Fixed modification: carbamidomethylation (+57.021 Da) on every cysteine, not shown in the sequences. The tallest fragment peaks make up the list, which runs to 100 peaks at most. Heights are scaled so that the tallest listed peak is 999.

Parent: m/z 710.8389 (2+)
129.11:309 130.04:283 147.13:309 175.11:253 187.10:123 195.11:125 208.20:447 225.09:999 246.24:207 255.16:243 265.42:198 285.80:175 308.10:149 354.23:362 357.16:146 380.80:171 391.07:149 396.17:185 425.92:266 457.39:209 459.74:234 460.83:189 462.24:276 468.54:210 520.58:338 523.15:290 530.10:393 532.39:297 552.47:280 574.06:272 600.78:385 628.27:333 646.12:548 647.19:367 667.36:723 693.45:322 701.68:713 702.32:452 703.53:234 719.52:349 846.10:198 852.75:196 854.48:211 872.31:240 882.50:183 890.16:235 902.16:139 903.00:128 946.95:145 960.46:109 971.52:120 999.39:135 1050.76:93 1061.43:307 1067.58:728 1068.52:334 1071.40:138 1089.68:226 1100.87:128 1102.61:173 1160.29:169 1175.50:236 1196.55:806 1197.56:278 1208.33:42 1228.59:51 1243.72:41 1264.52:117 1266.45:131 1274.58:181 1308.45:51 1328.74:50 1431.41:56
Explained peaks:
- y1, 147.13
- y2, 246.24
- y4, 462.24
- y7, 719.52
- y8, 882.50
- y10, 1067.58
- y11, 1196.55
- y12^2, 667.36
- b2, 225.09
- b3, 354.23
- b8, 872.31
- b11, 1175.50
- b12, 1274.58
- y1-18, 129.11
- y3-18, 357.16
- y5-17, 532.39
- b8-18, 854.48
- precursor-18^2, 701.68
- y10 isotope, 1068.52
- y11 isotope, 1197.56
Potential peptides:
- SHEGQYGISSEVK: very strong
Mods: none
Theoretical neutral mass: 1419.6630 Da
Matched intensity: 42%
Cleavages seen: 9 of 12
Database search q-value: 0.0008
Protein: Apolipoprotein B-100 (apoba, A0A8N7T7N7)
Protein's organism: Danio rerio
Measured neutral mass: 1419.663 Da
Order not shown by the fragments: G4-Q5, G7-I8, S10-E11

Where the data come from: Sample from Danio rerio. Sample details: material: extracellular vesicles. Peptides were produced with trypsin as the protease. Instrument used: LTQ Orbitrap. Fragmentation used: HCD. Fragments were measured at unit resolution, so match them within 0.5 m/z.